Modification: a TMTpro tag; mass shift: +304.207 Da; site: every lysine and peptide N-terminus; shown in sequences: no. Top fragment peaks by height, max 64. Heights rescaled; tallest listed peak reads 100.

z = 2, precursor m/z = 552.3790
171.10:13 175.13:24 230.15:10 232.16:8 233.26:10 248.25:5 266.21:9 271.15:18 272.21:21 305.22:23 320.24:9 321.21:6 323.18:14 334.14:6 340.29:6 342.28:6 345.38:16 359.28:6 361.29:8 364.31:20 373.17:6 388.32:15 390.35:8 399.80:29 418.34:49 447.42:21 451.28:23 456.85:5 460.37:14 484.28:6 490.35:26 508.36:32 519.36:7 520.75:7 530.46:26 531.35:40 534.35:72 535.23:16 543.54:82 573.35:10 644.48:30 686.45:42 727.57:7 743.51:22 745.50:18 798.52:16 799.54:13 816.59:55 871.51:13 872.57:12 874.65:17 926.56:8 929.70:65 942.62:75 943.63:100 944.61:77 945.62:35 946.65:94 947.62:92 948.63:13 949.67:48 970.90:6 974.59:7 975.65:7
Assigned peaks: 175.13 y1, 359.28 y3, 460.37 y4, 573.35 y5, 686.45 y6, 418.34 b1, 531.35 b2, 644.48 b3, 745.50 b4, 816.59 b5, 929.70 b6, 271.15 y2-NH3, 342.28 y3-NH3, 727.57 b4-H2O, 798.52 b5-H2O, 390.35 a1, 543.54 p-H2O 2+
Peptide call: LLITAIR [99%]
Modifications: only the fixed ones | Elemental formula: C45[13C]7H95N11[15N]2O12 | Precursor error: +3.2 ppm | Share of listed intensity explained: 31% | Bond coverage: 6 of 6 | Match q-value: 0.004 | Order taken from the database: none

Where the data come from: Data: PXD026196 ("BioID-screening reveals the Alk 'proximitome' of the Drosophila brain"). The sample originates from Drosophila melanogaster. Experimental condition: material: larval brain; extract: streptavidin pull-down of biotinylated proteins. The peptides come from proteins digested with trypsin. The fragmentation method was CID, and the measurements were made on Orbitrap Fusion Lumos. Fragment tolerance: 0.5 m/z.